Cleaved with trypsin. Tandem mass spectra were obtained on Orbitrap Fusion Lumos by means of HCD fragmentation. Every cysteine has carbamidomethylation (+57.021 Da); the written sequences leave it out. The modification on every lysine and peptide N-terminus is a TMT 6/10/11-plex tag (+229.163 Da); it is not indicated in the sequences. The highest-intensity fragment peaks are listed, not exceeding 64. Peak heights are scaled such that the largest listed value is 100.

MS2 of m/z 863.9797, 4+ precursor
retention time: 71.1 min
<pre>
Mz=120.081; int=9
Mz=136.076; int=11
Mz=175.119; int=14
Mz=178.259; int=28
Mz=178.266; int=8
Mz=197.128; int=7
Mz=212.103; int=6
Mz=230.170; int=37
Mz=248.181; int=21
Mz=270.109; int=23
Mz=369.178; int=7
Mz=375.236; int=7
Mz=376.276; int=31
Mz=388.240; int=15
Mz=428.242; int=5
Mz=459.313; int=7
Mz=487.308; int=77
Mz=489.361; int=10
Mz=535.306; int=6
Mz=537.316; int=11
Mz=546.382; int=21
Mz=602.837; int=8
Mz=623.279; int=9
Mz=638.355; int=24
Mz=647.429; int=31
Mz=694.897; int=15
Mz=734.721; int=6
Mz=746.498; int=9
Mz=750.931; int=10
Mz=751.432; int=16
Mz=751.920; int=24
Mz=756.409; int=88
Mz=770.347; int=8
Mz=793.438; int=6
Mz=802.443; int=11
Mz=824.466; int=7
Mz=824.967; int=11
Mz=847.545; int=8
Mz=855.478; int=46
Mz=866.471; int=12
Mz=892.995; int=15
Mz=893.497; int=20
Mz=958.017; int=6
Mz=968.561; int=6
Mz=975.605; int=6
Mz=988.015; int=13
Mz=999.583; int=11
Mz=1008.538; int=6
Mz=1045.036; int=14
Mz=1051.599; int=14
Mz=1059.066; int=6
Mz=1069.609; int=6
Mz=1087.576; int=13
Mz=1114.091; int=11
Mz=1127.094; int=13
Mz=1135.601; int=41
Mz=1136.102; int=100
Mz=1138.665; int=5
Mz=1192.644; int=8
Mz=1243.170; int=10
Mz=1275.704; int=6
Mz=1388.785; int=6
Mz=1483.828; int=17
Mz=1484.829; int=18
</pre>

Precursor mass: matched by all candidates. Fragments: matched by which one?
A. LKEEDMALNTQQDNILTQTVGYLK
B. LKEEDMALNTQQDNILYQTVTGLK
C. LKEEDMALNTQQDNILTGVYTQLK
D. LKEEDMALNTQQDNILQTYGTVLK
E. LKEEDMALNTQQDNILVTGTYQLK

B: LKEEDMALNTQQDNILYQTVTGLK. Ion types: b and y; matched: 14 for A, 19 for B, 14 for C, 15 for D and 14 for E.

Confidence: 99%
Ion assignments:
m/z 230.170: cleaved tag
m/z 376.276: y1
m/z 647.429: y4
m/z 638.355: b7^2
m/z 751.920: b9^2
m/z 546.382: y3
m/z 1484.829: b9-H2O
m/z 694.897: b8^2
m/z 1045.036: b14^2
m/z 988.015: b13^2
m/z 866.471: b11^2
m/z 802.443: b10^2
m/z 537.316: b5^2
m/z 136.076: immonium Y
m/z 489.361: y2
m/z 746.498: y5
m/z 847.545: y6
m/z 602.837: b6^2
m/z 975.605: y7
m/z 1388.785: b8
m/z 1275.704: b7
m/z 793.438: b10-H2O^2
m/z 1138.665: y8
Further peaks fit a co-eluting peptide: SAVPGDVLTLPGTTEHFPFTRPLTLAELSR, 4+, precursor 863.73. Ions: y1 175.119, y3 375.236, b2 388.240, b3 487.308, b6 756.409, b7 855.478, b8 968.561, y9 999.583, b9 1069.609